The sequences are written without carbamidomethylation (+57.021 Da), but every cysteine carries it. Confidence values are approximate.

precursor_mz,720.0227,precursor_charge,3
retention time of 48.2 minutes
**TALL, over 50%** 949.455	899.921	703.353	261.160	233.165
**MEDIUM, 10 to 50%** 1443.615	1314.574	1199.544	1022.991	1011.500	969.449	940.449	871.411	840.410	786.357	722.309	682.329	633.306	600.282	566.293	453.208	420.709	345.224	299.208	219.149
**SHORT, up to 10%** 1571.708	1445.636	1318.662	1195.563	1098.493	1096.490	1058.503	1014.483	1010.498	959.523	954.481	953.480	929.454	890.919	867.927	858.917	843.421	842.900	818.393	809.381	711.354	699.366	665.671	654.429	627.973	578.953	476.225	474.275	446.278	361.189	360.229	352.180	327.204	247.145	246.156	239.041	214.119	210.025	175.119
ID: IFVGGIKEDTEEHHLRDY - possible; alternatively LFVGGIKEDTEEHHLRDY - possible
Leucine and isoleucine cannot be told apart here.
Labelled peaks (first sequence): 233.165 (a2), 899.921 (y15^2), 949.455 (y16^2), 261.160 (b2), 703.353 (y5), 633.306 (y16^3), 600.282 (y15^3), 682.329 (y17^3), 786.357 (y12^2), 566.293 (y4), 840.410 (y6), 1443.615 (y11), 1022.991 (y17^2), 1314.574 (y10), 1199.544 (y9), 420.709 (y6^2), 871.411 (y14^2), 453.208 (y3), 219.149 (internal-FV-28), 299.208 (internal-GIK), 722.309 (y11^2), 940.449 (y16-18^2), 969.449 (y7), 890.919 (y15-18^2), 842.900 (y13^2), 352.180 (y5^2), 1098.493 (y8), 1571.708 (y12), 214.119 (internal-VGG), 1318.662 (b12), 476.225 (y7-18^2), 247.145 (internal-FV), 959.523 (b9), 327.204 (internal-VGGI), 446.278 (a5), 474.275 (b5), 1014.483 (y17-17^2), 360.229 (b3), 361.189 (internal-FVGG)

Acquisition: Organism(s): Homo sapiens. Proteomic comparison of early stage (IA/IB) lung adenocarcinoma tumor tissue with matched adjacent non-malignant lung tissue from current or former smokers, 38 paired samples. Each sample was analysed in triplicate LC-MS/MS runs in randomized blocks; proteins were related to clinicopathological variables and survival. Sample details: material: lung tissue; clinical group: lung adenocarcinoma tumor; method: nanoLC-MS/MS, Q Exactive Plus, data-dependent, label-free. The data were collected using HCD fragmentation.